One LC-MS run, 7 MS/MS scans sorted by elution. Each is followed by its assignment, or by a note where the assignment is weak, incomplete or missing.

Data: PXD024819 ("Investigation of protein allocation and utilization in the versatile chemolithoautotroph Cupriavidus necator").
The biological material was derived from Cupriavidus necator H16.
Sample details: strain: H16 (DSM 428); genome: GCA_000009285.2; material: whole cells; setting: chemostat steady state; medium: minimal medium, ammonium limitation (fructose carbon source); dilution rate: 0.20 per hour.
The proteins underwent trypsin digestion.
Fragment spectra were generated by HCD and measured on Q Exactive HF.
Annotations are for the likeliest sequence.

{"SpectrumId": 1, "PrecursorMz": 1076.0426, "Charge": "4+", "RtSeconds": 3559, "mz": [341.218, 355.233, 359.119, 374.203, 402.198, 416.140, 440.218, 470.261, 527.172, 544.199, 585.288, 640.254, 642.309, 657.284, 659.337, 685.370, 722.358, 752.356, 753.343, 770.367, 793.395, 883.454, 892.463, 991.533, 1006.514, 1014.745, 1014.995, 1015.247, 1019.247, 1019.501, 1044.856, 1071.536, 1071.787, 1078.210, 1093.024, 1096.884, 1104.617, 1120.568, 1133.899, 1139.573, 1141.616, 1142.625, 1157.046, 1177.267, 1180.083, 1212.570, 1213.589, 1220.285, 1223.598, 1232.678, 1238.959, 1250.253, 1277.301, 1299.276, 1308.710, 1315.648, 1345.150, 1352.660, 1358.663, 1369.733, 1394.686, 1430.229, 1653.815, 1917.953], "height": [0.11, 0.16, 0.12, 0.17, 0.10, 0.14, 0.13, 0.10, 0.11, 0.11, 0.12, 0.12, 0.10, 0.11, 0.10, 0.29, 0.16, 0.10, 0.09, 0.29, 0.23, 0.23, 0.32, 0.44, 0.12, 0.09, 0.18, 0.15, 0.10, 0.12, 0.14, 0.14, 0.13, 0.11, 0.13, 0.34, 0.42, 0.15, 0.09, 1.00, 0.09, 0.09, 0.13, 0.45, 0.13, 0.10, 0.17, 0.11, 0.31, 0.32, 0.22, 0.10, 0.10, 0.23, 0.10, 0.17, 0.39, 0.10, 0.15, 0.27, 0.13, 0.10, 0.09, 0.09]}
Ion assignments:
- y6, 722.358
- y7, 793.395
- y8, 892.463
- y9, 991.533
- y10, 1104.617
- y11, 1232.678
- y12, 1369.733
- y12^2+, 685.370
- y25^2+, 1430.229
- y27^3+, 1006.514
- y28^3+, 1044.856
- y30^3+, 1096.884
- y31^3+, 1120.568
- y32^3+, 1139.573
- y33^3+, 1177.267
- y35^3+, 1238.959
- y36^3+, 1277.301
- y37^3+, 1315.648
- b3, 355.233
- b4, 470.261
- b5, 585.288
- b6, 642.309
- b7, 770.367
- b8, 883.454
- b7-H2O, 752.356
- b7-NH3, 753.343
- QIV internal, 341.218
- QDN(+0.98) internal, 359.119
- QDN(+0.98)G internal, 416.140
Peptide call: LLQDN(+0.98)GQIGAGVDASPEVFGRDYNEALVHQIVVAYQANAR at M+2, probability 90%
Matched intensity: 59%
Residues whose order the peaks leave open: L1-Q3, G11-V12, A14-S15, P16-V28, Y35-R40

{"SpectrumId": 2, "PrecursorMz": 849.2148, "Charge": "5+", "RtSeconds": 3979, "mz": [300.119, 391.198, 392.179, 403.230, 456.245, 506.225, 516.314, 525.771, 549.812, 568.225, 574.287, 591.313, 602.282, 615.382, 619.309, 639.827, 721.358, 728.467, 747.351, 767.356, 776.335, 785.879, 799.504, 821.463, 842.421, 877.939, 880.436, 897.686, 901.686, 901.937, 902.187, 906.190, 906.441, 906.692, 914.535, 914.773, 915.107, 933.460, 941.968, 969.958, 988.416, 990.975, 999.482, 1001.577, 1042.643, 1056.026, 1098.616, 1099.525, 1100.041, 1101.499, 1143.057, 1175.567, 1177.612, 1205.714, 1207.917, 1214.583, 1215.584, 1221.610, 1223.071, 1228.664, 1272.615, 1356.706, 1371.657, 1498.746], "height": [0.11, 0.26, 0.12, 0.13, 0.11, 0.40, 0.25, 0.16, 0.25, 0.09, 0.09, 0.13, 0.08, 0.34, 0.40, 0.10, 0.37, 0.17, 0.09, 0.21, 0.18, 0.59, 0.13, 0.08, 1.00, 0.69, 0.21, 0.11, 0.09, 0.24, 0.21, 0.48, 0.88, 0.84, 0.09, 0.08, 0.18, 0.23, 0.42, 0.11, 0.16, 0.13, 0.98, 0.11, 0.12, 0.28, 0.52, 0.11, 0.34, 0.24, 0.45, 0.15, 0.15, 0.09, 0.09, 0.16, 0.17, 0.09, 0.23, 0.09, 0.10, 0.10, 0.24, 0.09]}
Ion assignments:
- y6, 821.463
- y8^2+, 525.771
- y10^2+, 639.827
- y11^2+, 721.358
- y12^2+, 785.879
- y13^2+, 842.421
- y14^2+, 877.939
- y15^2+, 941.968
- y16^2+, 999.482
- y17^2+, 1056.026
- y19^2+, 1143.057
- y20^2+, 1223.071
- y21^2+, 1272.615
- y23^2+, 1371.657
- y23^3+, 914.773
- y30^3+, 1175.567
- y31^3+, 1207.917
- b3, 391.198
- b4, 506.225
- b5, 619.309
- b13, 1498.746
- y15-NH3^2+, 933.460
- y16-NH3^2+, 990.975
- b5-NH3, 602.282
- b17-NH3^2+, 969.958
- a5, 591.313
- LYD internal, 392.179
- PPEED internal, 568.225
- y23^3+ isotope, 915.107
Peptide call: NLYDLPPEEDAKIPTVC(+57.02)SSLDQALEYLDNDREFLTR at M+2, probability 99%
Matched intensity: 52%
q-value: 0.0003
Residues whose order the peaks leave open: N1-Y3, P7-I13, P14-T15, L27-D28, N29-D30, R31-R36

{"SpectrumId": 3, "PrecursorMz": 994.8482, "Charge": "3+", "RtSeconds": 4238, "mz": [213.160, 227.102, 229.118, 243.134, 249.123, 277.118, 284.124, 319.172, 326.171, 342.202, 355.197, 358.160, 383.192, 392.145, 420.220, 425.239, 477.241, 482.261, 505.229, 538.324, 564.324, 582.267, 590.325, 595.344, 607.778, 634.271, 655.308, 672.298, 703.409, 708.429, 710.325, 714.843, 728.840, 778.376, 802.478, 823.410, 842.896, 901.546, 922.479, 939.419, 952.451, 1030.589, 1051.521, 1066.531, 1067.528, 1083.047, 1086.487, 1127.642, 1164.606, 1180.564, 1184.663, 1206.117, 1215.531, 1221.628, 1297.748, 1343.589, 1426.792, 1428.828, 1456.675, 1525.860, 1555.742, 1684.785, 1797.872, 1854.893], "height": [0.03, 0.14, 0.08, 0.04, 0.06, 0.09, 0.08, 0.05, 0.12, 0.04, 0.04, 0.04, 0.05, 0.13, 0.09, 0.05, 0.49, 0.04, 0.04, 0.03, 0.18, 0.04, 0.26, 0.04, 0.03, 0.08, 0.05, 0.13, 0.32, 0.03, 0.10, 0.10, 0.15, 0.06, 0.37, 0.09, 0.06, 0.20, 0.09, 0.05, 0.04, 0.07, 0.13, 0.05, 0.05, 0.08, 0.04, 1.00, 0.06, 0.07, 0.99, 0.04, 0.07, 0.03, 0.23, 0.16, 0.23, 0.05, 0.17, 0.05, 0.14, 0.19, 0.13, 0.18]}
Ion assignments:
- y3, 319.172
- y4, 420.220
- y5, 477.241
- y6, 590.325
- y7, 703.409
- y8, 802.478
- y9, 901.546
- y10, 1030.589
- y11, 1127.642
- y11^2+, 564.324
- y12, 1184.663
- y13, 1297.748
- y14, 1426.792
- y15, 1525.860
- b2, 277.118
- b3, 392.145
- b4, 505.229
- b5, 634.271
- b8, 939.419
- b9, 1086.487
- b10, 1215.531
- b11, 1343.589
- b11^2+, 672.298
- b12, 1456.675
- b12^2+, 728.840
- b13, 1555.742
- b13^2+, 778.376
- b14, 1684.785
- b14^2+, 842.896
- b15, 1797.872
- b16, 1854.893
- a2, 249.123
- LV internal, 213.160
- EP internal, 227.102
- DL internal, 229.118
- LE internal, 243.134
- GPE internal, 284.124
- PEV internal, 326.171
- LVE internal, 342.202
- EDL internal, 358.160
- GPEV internal, 383.192
- PEVV internal, 425.239
- PEVVL internal, 538.324
- PAHFE internal, 582.267
- PAHFEQ internal, 710.325
Peptide call: FEDLEPAHFEQLVELGPEVVLLGTGSR at M+1, probability 99%
Matched intensity: 87%
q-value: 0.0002
Residues whose order the peaks leave open: F1-E2, P6-H8, G25-R27

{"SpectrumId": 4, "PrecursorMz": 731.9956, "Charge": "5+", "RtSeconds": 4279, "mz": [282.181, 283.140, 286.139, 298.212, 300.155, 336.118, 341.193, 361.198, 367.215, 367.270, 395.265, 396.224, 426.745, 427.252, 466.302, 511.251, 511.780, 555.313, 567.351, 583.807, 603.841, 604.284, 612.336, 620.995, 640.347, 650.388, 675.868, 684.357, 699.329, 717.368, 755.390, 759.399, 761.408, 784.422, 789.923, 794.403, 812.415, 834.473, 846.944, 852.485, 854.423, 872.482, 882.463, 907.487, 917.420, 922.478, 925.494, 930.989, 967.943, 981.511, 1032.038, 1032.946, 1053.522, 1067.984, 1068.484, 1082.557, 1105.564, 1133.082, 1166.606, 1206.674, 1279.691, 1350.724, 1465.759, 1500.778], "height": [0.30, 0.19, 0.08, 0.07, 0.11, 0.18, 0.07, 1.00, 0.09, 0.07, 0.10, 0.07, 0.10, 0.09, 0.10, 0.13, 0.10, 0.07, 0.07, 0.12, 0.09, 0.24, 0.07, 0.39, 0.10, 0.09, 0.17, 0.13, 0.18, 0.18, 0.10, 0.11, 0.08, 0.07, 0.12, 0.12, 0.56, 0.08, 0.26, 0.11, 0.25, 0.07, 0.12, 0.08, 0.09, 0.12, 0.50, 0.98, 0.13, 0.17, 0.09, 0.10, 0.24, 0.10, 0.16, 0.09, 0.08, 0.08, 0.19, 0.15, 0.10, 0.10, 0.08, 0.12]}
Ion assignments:
- y2, 361.198
- y5, 604.284
- y6, 717.368
- y7, 854.423
- y9, 1053.522
- y10, 1166.606
- y10^2+, 583.807
- y11, 1279.691
- y11^2+, 640.347
- y12, 1350.724
- y12^2+, 675.868
- y13, 1465.759
- y14^2+, 789.923
- y15^2+, 846.944
- y16^2+, 882.463
- y17^2+, 930.989
- y17^3+, 620.995
- y18^2+, 981.511
- y19^2+, 1032.038
- y20^2+, 1082.557
- y21^2+, 1133.082
- b3, 298.212
- b4, 427.252
- b6, 555.313
- b7, 684.357
- b8, 755.390
- b9, 812.415
- b10, 925.494
- b13, 1206.674
- y17-NH3^2+, 922.478
- b9-H2O, 794.403
- b10-H2O, 907.487
- a9, 784.422
- PLA internal, 282.181
- PAN internal, 283.140
- TTP internal, 300.155
- LPLA internal, 395.265
- PANL internal, 396.224
- PLAIA internal, 466.302
- PANLD internal, 511.251
- PLAIAT internal, 567.351
Peptide call: LIAEAGEAGLPLAIATTTTPANLDALLQAHLGADWR at M+1, probability 99%
Matched intensity: 78%
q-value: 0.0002
Residues whose order the peaks leave open: L1-A3, A5-G6, P11-A13, I14-A15, Q28-A29, G32-D34, W35-R36

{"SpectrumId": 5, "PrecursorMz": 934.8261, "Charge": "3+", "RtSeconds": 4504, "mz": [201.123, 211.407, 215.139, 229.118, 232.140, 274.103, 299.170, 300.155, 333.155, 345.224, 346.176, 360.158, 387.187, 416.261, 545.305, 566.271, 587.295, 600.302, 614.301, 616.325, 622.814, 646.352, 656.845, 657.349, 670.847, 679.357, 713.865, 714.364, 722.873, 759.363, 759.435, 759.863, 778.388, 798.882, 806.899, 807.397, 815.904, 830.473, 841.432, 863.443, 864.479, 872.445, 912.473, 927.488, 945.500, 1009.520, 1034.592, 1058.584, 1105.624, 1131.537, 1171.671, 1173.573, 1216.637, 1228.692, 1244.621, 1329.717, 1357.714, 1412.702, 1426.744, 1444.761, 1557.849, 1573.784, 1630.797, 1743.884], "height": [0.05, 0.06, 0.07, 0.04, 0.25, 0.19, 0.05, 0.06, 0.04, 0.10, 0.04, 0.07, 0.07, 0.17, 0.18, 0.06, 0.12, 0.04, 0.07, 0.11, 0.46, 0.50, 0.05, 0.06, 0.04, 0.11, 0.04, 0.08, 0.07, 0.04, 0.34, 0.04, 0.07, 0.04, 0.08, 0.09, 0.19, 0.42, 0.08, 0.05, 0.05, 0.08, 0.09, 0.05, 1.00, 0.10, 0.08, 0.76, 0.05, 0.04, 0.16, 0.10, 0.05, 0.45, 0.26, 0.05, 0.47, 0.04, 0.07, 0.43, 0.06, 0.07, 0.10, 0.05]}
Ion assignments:
- y2, 232.140
- y3, 345.224
- y4, 416.261
- y5, 545.305
- y6, 646.352
- y7, 759.435
- y8, 830.473
- y9, 945.500
- y10, 1058.584
- y11, 1171.671
- y12, 1228.692
- y15, 1557.849
- b2, 215.139
- b3, 346.176
- b5, 616.325
- b7, 841.432
- b8, 912.473
- b10, 1173.573
- b10^2+, 587.295
- b11, 1244.621
- b11^2+, 622.814
- b12, 1357.714
- b12^2+, 679.357
- b13^2+, 722.873
- b14, 1573.784
- b15, 1630.797
- b15^2+, 815.904
- b16, 1743.884
- b16^2+, 872.445
- y9-H2O, 927.488
- b5-NH3^2+, 300.155
- b11-NH3^2+, 614.301
- b12-NH3^2+, 670.847
- b13-H2O^2+, 713.865
- b13-NH3^2+, 714.364
- b14-H2O^2+, 778.388
- b15-H2O^2+, 806.899
- b15-NH3^2+, 807.397
- b16-H2O^2+, 863.443
- a12, 1329.717
- LS internal, 201.123
- LD internal, 229.118
- SEG internal, 274.103
- NAL internal, 299.170
- AFN internal, 333.155
- LSEG internal, 387.187
Peptide call: LTMNRPQAFNALSEGLLDALTEALGR at M+1, probability 99%
Matched intensity: 85%
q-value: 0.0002
Residues whose order the peaks leave open: L1-T2, N4-R5, P6-Q7, F9-N10, G25-R26

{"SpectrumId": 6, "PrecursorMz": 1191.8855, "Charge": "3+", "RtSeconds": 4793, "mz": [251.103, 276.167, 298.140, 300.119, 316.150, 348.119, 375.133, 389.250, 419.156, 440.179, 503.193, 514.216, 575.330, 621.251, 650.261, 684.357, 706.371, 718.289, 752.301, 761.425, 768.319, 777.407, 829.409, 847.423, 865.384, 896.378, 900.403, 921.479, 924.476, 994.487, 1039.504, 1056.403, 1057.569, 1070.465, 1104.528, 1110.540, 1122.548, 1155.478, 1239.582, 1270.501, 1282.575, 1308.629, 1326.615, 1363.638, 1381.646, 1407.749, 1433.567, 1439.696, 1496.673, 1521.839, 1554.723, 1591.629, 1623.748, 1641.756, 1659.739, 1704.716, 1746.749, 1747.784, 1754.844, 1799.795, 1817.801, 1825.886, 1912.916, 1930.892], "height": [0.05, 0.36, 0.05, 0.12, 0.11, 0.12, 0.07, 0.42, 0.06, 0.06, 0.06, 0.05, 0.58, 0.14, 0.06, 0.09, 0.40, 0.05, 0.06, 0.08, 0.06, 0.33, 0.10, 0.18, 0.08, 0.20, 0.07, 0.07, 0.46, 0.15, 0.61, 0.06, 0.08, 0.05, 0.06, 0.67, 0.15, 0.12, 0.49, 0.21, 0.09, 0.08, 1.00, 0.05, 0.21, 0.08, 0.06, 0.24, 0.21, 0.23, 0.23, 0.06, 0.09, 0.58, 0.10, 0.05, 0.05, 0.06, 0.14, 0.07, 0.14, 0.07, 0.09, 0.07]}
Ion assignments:
- y2, 276.167
- y3, 389.250
- y4, 575.330
- y5, 706.371
- y6, 777.407
- y7, 924.476
- y8, 1039.504
- y9, 1110.540
- y10, 1239.582
- y11, 1326.615
- y12, 1439.696
- y13, 1554.723
- y14, 1641.756
- y15, 1754.844
- y16, 1825.886
- y17, 1912.916
- b7, 684.357
- b8, 847.423
- b9, 994.487
- b10, 1122.548
- b11, 1282.575
- b12, 1381.646
- b13, 1496.673
- b14, 1659.739
- b16, 1817.801
- b17, 1930.892
- y14-H2O, 1623.748
- b8-H2O, 829.409
- b10-H2O, 1104.528
- b12-H2O, 1363.638
- b16-H2O, 1799.795
- YS internal, 251.103
- ISD-H2O internal, 298.140
- PSD internal, 300.119
- ISD internal, 316.150
- C(+57.02)VD internal, 375.133
- QC(+57.02)VD internal, 503.193
- PSDGTY internal, 621.251
Peptide call: LLPSDGTYFQC(+57.02)VDYSAISDLSEADFAMWLTR at M+2, probability 99%
Matched intensity: 80%
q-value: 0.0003
Residues whose order the peaks leave open: L1-T7, T30-R31

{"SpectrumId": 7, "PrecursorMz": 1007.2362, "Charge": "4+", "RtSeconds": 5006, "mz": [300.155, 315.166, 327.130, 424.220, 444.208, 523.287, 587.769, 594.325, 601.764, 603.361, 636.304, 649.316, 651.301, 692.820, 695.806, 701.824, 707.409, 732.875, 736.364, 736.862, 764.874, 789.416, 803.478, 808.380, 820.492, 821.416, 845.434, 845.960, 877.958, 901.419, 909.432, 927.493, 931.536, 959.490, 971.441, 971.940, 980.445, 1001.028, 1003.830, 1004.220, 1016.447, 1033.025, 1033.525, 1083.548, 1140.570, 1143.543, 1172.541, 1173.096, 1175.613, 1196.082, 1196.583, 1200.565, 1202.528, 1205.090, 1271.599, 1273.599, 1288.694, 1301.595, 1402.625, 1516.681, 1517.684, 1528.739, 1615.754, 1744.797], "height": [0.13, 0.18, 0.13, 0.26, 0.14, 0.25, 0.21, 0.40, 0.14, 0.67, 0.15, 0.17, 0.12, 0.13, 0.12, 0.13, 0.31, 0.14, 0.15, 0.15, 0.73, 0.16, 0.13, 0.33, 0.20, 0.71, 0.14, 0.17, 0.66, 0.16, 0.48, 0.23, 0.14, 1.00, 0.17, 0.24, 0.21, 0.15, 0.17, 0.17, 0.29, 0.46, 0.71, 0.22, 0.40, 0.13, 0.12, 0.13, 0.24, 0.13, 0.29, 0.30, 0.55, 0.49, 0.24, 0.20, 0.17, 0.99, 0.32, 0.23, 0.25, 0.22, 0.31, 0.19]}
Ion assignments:
- y5, 649.316
- y7, 909.432
- y9, 1143.543
- y10, 1200.565
- y11, 1271.599
- y11^2+, 636.304
- y13^2+, 736.364
- y14, 1528.739
- y14^2+, 764.874
- y15^2+, 821.416
- y16^2+, 877.958
- y17^2+, 959.490
- y18^2+, 1033.025
- y19^2+, 1083.548
- y20^2+, 1140.570
- y21^2+, 1205.090
- b3, 300.155
- b8, 901.419
- b9, 1016.447
- b10, 1202.528
- b10^2+, 601.764
- b11, 1301.595
- b11^2+, 651.301
- b12^2+, 701.824
- b13, 1516.681
- b14, 1615.754
- b14^2+, 808.380
- b15, 1744.797
- b17^2+, 980.445
- y7-CH4SO, 845.434
- y14-CH4SO^2+, 732.875
- y15-CH4SO^2+, 789.416
- y16-CH4SO^2+, 845.960
- y17-CH4SO^2+, 927.493
- y18-CH4SO^2+, 1001.028
- y21-CH4SO^2+, 1173.096
- y21-H2O^2+, 1196.082
- y21-NH3^2+, 1196.583
- b12-H2O^2+, 692.820
- b17-H2O^2+, 971.441
- b17-NH3^2+, 971.940
- a11, 1273.599
- VTN internal, 315.166
- FYI internal, 424.220
- TNVE internal, 444.208
- y13^2+ isotope, 736.862
- y18^2+ isotope, 1033.525
- b13 isotope, 1517.684
Peptide call: DALNEAMRDWVTNVENTFYIIGTVAGPHPYPMM(+15.99)VR at M+2, probability 50%; DALNEAMRDWVTNVENTFYIIGTVAGPHPYPM(+15.99)MVR at M+2, probability 50%
Same sequence; the site is what is uncertain.